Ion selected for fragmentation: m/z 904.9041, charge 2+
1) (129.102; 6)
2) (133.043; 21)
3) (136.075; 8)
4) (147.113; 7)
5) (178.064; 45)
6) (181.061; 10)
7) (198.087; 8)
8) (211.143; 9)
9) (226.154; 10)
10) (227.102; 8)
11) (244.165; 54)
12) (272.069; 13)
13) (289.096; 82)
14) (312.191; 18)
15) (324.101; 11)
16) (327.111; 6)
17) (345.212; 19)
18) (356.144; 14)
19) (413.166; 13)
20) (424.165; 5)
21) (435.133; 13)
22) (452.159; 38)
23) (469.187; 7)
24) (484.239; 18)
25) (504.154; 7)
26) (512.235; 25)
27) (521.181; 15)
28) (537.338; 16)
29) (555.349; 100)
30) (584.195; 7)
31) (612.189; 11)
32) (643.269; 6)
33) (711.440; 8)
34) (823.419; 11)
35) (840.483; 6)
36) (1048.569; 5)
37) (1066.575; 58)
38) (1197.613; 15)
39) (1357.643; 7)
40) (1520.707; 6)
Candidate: C(cam)QYC(cam)MPEEGVPLTPK
P(correct): 0.99
Runners-up: n/a
Modifications: carbamidomethylation on C1 and carbamidomethylation on C4
Monoisotopic mass: 1807.7943 Da
Matched intensity: 82%
Bonds covered: 10 of 14
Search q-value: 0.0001
Neutral mass: 1807.794 Da
Identified fragments: y1 +K at 147.113, y2 +P at 244.165, y3 +T at 345.212, y5 +PL at 555.349, y7 +GV at 711.440, y8 +E at 840.483, y10 +PE at 1066.575, y11 +M at 1197.613, y12 +C(cam) at 1357.643, y13 +Y at 1520.707, b2 +C(cam)Q at 289.096, b3 +Y at 452.159, b4 +C(cam) at 612.189, y1-H2O at 129.102, y2-H2O at 226.154, y5-H2O at 537.338, y10-H2O at 1048.569, b2-NH3 at 272.069, b3-NH3 at 435.133, a1 at 133.043, a3 at 424.165, a4 at 584.195, int PL at 211.143, int PE at 227.102, int PLT at 312.191, int YC(cam) at 324.101, int PEE at 356.144, int PEEG at 413.166, int PEEGV at 512.235, imm Y at 136.075

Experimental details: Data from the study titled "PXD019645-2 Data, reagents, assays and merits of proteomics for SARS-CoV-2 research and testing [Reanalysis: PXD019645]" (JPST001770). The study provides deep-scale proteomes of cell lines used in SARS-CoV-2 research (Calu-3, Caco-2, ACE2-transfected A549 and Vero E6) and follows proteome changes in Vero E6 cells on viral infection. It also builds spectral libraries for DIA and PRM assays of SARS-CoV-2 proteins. The protease here was trypsin. Note that the instrument was Orbitrap Fusion Lumos.